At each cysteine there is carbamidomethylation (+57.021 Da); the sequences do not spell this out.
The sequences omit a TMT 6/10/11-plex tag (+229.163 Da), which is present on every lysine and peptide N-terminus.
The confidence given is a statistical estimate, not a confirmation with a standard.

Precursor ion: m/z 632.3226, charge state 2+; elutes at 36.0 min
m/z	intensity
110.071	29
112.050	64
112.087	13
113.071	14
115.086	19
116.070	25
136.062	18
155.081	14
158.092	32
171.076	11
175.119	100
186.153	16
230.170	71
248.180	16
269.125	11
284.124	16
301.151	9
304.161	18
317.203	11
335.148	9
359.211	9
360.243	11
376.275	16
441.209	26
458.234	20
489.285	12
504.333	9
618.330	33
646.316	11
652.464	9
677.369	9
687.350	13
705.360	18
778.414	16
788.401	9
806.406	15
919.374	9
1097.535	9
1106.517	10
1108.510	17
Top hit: SATESTPGER
Confidence in the match: 99%
Runners-up: nothing close
Modifications: only the fixed ones
Mass error: +0.1 ppm
Intensity explained: 59%
Bonds covered: 7 of 9
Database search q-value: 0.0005
Species: Homo sapiens
Residues the ladder does not order: A2-T3, P7-G8
Peak annotations:
immonium R-NH3: 112.087
internal PG: 155.081
y1-NH3: 158.092
y1: 175.119
tag ion: 230.170
internal PGE: 284.124
y2: 304.161
b1: 317.203
a2: 360.243
y4-NH3: 441.209
y4: 458.234
b3: 489.285
b4: 618.330
y6: 646.316
a5: 677.369
b5-H2O: 687.350
b5: 705.360
a6: 778.414
b6-H2O: 788.401
b6: 806.406

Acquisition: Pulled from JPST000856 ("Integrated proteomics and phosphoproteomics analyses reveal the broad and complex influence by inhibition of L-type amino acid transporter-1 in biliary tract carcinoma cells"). Source species: Homo sapiens. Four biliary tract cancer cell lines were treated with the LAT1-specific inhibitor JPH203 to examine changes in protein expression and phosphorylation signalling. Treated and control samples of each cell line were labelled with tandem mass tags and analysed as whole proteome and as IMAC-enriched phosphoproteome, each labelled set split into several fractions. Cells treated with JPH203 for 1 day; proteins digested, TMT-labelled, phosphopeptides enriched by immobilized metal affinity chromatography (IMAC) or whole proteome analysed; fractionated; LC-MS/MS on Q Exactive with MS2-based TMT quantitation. Recorded for this sample: strain: KKU-055; material: biliary tract cancer cells; extract: whole proteome. Protease for the digest: trypsin. Analysis was carried out on Q Exactive.